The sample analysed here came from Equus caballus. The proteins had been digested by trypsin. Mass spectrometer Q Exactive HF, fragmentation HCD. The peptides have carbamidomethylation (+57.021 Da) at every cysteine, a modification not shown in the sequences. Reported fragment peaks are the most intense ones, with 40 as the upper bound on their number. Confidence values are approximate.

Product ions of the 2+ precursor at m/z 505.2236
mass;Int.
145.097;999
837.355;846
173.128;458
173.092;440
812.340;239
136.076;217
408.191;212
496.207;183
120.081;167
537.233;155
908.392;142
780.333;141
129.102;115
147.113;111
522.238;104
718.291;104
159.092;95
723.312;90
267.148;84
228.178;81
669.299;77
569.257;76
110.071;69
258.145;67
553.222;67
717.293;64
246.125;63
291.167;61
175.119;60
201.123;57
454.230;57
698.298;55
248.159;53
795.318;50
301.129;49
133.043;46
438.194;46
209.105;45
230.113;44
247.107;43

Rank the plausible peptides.
TAGGWECTK (prob. 99%)

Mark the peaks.
y1 = 147.113; y2 = 248.159; y3 = 408.191; y4 = 537.233; y5 = 723.312; y6 = 780.333; y7 = 837.355; y8 = 908.392; b2 = 173.092; b3 = 230.113; y1-H2O = 129.102; a2 = 145.097; internal-GGW = 301.129; imm(C(cam)) = 133.043; imm(W) = 159.092

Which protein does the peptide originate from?
Autotaxin (ENPP2, A0A3Q2HYR4), residues 168 to 176.